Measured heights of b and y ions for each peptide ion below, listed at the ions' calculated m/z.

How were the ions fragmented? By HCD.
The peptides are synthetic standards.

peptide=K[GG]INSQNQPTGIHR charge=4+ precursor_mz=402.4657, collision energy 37
156.593:0.06 = y2^2+
175.119:0.69 = y1
213.135:0.02 = y3^2+
227.466:0.03 = y6^3+
241.645:0.05 = y4^2+
270.152:0.01 = y7^3+
279.156:0.02 = b4^2+
292.169:0.07 = y5^2+
308.167:0.05 = y8^3+
312.178:0.59 = y2
340.696:0.23 = y6^2+
356.229:0.21 = b2
425.262:0.18 = y3
470.272:0.18 = b3
482.283:0.89 = y4
557.304:0.11 = b4
583.331:0.94 = y5
680.384:1.00 = y6
685.363:0.05 = b5
799.406:0.01 = b6
808.442:0.04 = y7
922.485:0.06 = y8

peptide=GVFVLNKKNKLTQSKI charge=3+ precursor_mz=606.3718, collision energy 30
132.102:0.23 = y1
157.097:0.21 = b2
260.197:0.07 = y2
304.166:0.46 = b3
347.229:0.05 = y3
403.234:0.11 = b4
466.282:0.05 = y8^2+
475.287:0.05 = y4
530.330:0.04 = y9^2+
564.848:0.09 = b10^2+
576.335:0.12 = y5
594.377:0.05 = y10^2+
621.390:0.07 = b11^2+
651.399:0.29 = y11^2+
689.419:0.09 = y6
707.941:0.71 = y12^2+
735.943:0.04 = b13^2+
757.475:0.50 = y13^2+
779.459:0.07 = b14^2+
817.514:0.05 = y7
831.009:1.00 = y14^2+
843.507:0.14 = b15^2+
886.551:0.04 = b8
931.557:0.05 = y8
1059.652:0.05 = y9

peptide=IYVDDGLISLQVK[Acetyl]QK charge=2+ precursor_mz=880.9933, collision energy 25
147.113:0.03 = y1
275.171:0.07 = y2
277.155:0.40 = b2
376.223:0.06 = b3
445.277:0.21 = y3
491.250:0.07 = b4
544.345:0.14 = y4
606.277:0.07 = b5
663.298:0.11 = b6
672.404:0.17 = y5
742.920:0.10 = y13^2+
776.383:0.33 = b7
785.488:0.16 = y6
824.451:0.06 = y14^2+
872.520:1.00 = y7
889.467:0.16 = b8
976.499:0.03 = b9
985.604:0.66 = y8
1098.688:0.09 = y9
1155.710:0.23 = y10
1217.641:0.02 = b11
1270.737:0.14 = y11
1385.763:0.30 = y12
1484.832:0.21 = y13
1486.815:0.03 = b13

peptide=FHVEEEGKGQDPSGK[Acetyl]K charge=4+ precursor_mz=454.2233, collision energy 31
147.113:0.17 = y1
279.666:0.34 = y5^2+
285.135:1.00 = b2
317.218:0.18 = y2
374.240:0.48 = y3
384.203:0.43 = b3
461.272:0.73 = y4
507.238:0.03 = b9^2+
513.246:0.23 = b4
558.325:0.39 = y5
571.267:0.05 = b10^2+
628.781:0.42 = b11^2+
642.288:0.24 = b5
771.331:0.08 = b6
828.352:0.09 = b7
858.432:0.03 = y8

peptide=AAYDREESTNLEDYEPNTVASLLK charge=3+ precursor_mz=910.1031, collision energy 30
143.081:0.02 = b2
147.113:0.05 = y1
260.197:0.04 = y2
373.281:0.02 = y3
460.313:0.08 = y4
471.785:0.26 = y9^2+
531.350:0.12 = y5
569.244:0.10 = b10^2+
625.786:0.13 = b11^2+
630.419:0.04 = y6
690.307:0.04 = b12^2+
706.315:0.02 = b6
731.466:0.06 = y7
747.821:0.08 = b13^2+
835.358:0.14 = b7
845.509:0.05 = y8
922.390:0.09 = b8
942.562:1.00 = y9
1023.438:0.12 = b9
1071.604:0.16 = y10
1137.481:0.26 = b10
1234.668:0.09 = y11
1250.565:0.11 = b11
1349.695:0.11 = y12
1379.607:0.07 = b12
1478.737:0.05 = y13
1494.634:0.16 = b13
1786.740:0.06 = b15

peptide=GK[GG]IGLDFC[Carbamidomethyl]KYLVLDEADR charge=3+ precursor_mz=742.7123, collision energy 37
175.119:0.63 = y1
181.095:0.04 = y3^2+
290.146:0.07 = y2
300.167:0.43 = b2
361.183:0.25 = y3
413.251:0.27 = b3
470.272:0.05 = b4
490.226:0.75 = y4
583.356:0.04 = b5
605.253:0.48 = y5
611.327:0.05 = y10^2+
691.343:0.05 = y11^2+
718.337:1.00 = y6
764.877:0.06 = y12^2+
817.405:0.92 = y7
822.390:0.05 = y13^2+
845.452:0.04 = b7
907.443:0.19 = y15^2+
930.489:0.89 = y8
963.985:0.13 = y16^2+
1005.482:0.05 = b8
1093.552:0.99 = y9
1221.647:0.32 = y10
1381.678:0.22 = y11
1528.746:0.07 = y12

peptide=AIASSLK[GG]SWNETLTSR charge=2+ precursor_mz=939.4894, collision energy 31
175.119:0.06 = y1
185.128:0.18 = b2
256.166:0.12 = b3
262.151:0.09 = y2
343.198:0.03 = b4
363.199:0.15 = y3
430.230:0.08 = b5
476.283:0.09 = y4
543.314:0.04 = b6
577.330:0.16 = y5
668.336:0.11 = y10^2+
706.373:0.11 = y6
724.878:0.06 = y11^2+
768.394:0.08 = y12^2+
785.452:0.11 = b7
811.910:0.08 = y13^2+
820.416:0.22 = y7
847.429:0.12 = y14^2+
872.484:0.03 = b8
903.971:0.02 = y15^2+
1006.495:0.29 = y8
1093.527:1.00 = y9
1335.665:0.36 = y10
1448.749:0.10 = y11
1535.781:0.09 = y12
1622.813:0.07 = y13

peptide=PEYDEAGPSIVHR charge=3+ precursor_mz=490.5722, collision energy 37
156.593:0.04 = y2^2+
175.119:0.51 = y1
206.127:0.04 = y3^2+
227.103:0.50 = b2
262.669:0.02 = y4^2+
312.178:0.36 = y2
354.711:0.22 = y6^2+
383.222:0.05 = y7^2+
390.166:0.15 = b3
411.246:0.77 = y3
418.741:0.01 = y8^2+
505.193:0.42 = b4
524.330:0.49 = y4
611.362:1.00 = y5
634.235:0.30 = b5
705.273:0.04 = b6
708.415:0.43 = y6
762.294:0.07 = b7
765.437:0.35 = y7
836.474:0.14 = y8
965.516:0.05 = y9
1080.543:0.04 = y10

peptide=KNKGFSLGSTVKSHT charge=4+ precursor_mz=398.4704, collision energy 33
120.066:0.75 = y1
186.124:0.05 = b3^2+
214.634:0.02 = b4^2+
236.629:0.08 = y4^2+
243.145:0.32 = b2
257.124:0.62 = y2
286.164:0.21 = y5^2+
288.169:0.05 = b5^2+
331.685:0.05 = b6^2+
336.687:0.21 = y6^2+
344.156:0.79 = y3
371.240:0.05 = b3
380.203:0.24 = y7^2+
388.227:0.03 = b7^2+
408.714:0.84 = y8^2+
416.737:0.05 = b8^2+
428.262:0.06 = b4
450.245:0.06 = y13^3+
460.253:0.03 = b9^2+
465.256:0.29 = y9^2+
472.251:1.00 = y4
488.260:0.11 = y14^3+
508.772:0.19 = y10^2+
510.777:0.03 = b10^2+
560.311:0.11 = b11^2+
571.320:0.32 = y5
575.330:0.05 = b5
582.306:0.05 = y11^2+
610.817:0.06 = y12^2+
662.362:0.05 = b6
672.367:0.14 = y6
759.400:0.10 = y7
775.446:0.03 = b7
816.421:0.37 = y8
832.468:0.03 = b8
919.500:0.02 = b9
929.505:0.02 = y9
1016.537:0.02 = y10

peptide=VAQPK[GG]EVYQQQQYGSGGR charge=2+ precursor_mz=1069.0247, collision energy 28
171.113:0.02 = b2
289.162:0.03 = y3
299.171:0.05 = b3
376.194:0.01 = y4
433.215:0.08 = y5
596.279:0.07 = y6
638.362:0.02 = b5
724.337:0.05 = y7
767.405:0.02 = b6
852.396:0.05 = y8
866.473:0.04 = b7
871.416:0.02 = y14^2+
919.943:1.00 = y15^2+
980.454:0.08 = y9
983.972:0.05 = y16^2+
1019.490:0.02 = y17^2+
1029.536:0.02 = b8
1108.513:0.10 = y10
1157.595:0.02 = b9
1271.576:0.15 = y11
1285.654:0.01 = b10
1370.645:0.08 = y12
1499.687:0.08 = y13
1838.878:0.06 = y15